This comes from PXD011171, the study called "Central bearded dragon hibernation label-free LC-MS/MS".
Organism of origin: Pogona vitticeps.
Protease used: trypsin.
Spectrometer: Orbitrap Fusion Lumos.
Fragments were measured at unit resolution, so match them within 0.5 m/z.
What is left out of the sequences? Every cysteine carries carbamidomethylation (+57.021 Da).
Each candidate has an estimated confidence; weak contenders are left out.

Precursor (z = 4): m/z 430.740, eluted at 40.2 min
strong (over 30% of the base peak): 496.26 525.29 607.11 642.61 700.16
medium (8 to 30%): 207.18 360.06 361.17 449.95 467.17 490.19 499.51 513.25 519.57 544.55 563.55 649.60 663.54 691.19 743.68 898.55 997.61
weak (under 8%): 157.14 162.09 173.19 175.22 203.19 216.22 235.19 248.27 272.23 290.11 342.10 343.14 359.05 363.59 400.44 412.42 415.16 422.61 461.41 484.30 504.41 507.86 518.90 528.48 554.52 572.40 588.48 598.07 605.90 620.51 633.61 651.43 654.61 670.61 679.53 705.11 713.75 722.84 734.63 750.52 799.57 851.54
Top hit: FSSDASKVVARGPGLTK
Certainty: very high, 99%
Modified residues: none; Elemental formula: C75H126N22O24; Backbone bonds with an ion: 10 of 16; From protein: Filamin-C isoform X1 (FLNC, A0ABM5GLI9); Residues: 2639-2655; Taxon: Pogona vitticeps
Peak assignments:
207.18,a2
235.19,b2
248.27,y2
449.95,y9++
467.17,y14+++
496.26,y15+++
499.51,y10++
525.29,y16+++ or b16+++
563.55,y11++
572.40,y6
607.11,y12++
642.61,y13++
691.19,y14-H2O++
700.16,y14++
743.68,y15++
799.57,y8
898.55,y9
997.61,y10